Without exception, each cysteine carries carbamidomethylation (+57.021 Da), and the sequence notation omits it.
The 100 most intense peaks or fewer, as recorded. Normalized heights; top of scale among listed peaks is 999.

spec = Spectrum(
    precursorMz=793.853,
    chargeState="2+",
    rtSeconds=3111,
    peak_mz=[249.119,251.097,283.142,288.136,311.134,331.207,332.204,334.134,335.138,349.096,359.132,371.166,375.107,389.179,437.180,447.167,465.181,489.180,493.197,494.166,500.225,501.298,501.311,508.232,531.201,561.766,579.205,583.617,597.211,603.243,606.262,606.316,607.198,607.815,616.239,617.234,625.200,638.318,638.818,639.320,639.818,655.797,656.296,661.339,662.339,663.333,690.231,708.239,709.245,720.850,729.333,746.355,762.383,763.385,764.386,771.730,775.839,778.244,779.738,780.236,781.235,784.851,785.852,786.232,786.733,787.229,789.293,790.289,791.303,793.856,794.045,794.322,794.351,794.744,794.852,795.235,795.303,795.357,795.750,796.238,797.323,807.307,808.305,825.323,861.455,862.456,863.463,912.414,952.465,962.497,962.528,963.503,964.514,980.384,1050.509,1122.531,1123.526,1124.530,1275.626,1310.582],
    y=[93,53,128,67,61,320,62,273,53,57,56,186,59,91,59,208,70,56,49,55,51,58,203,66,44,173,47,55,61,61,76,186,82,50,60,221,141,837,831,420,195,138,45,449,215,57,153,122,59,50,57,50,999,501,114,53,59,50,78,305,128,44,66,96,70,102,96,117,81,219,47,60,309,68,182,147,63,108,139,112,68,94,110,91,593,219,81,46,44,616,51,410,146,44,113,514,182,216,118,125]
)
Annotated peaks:
- a2, 249.12
- y3, 331.21
- b3, 334.13
- b3 13C, 335.14
- GMC internal, 349.10
- a4, 437.18
- b4-H2O, 447.17
- b4, 465.18
- y5, 501.31
- y10^2, 561.77
- a5, 597.21
- b5-H2O, 607.20
- b5, 625.20
- y12^2, 655.80
- y12^2 13C, 656.30
- y6, 661.34
- y6 13C, 662.34
- b6-H2O, 708.24
- b6-H2O 13C, 709.25
- y13^2, 729.33
- y7, 762.38
- y7 13C, 763.39
- y7 13C2, 764.39
- parent-H2O^2, 784.85
- parent^2, 793.86
- parent^2 13C, 794.35
- parent^2 13C2, 794.85
- parent^2 13C3, 795.36
- a7, 797.32
- b7-H2O, 807.31
- b7, 825.32
- y8, 861.46
- y8 13C, 862.46
- y8 13C2, 863.46
- y9, 962.50
- y9 13C, 963.50
- y9 13C2, 964.51
- y10, 1122.53
- y10 13C, 1123.53
- y10 13C2, 1124.53
- y12, 1310.58
Peptide call: EFGMCTVTCGIGVR
Posterior probability: 0.99
Runners-up: none
Calculated mass: 1585.7051 Da | Bond coverage: 10 of 13 | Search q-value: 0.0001 | Measured neutral mass: 1585.691 Da | Specificity: one end was not made by the enzyme

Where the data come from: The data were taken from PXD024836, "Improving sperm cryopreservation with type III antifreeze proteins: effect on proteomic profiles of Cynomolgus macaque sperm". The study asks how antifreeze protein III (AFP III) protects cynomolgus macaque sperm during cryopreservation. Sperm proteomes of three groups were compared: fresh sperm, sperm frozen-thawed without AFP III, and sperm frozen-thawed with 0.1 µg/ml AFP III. The sample: organism: Macaca fascicularis; material: sperm. Enzymatic digestion was performed using trypsin. The peptides were measured on timsTOF Pro.